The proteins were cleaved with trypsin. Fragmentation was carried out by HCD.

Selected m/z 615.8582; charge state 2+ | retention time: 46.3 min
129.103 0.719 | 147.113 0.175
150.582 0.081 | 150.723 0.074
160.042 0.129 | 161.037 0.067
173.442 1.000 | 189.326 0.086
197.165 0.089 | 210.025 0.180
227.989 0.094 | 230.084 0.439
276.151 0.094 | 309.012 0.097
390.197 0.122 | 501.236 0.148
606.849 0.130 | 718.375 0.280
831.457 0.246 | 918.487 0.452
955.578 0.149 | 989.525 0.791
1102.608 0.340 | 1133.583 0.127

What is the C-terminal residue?
Lysine, symbol K.

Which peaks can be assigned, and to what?
y(9) 989.525, y(1)-H2O 129.103, y(8) 918.487, y(10) 1102.608, y(6) 718.375, y(7) 831.457, y(1) 147.113, parent-H2O++ 606.849, y(3) 390.197

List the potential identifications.
KLASLSIQNEK
Conf.: secure, 99%
Could also be: none

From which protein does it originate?
Kinesin-like protein KIF27 (Kif27, Q7M6Z4), residues 826 to 836.

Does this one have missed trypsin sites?
The peptide has 1, after K1.

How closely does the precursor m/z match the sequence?
m/z calculated: 615.8563. Resulting error: +3.2 ppm.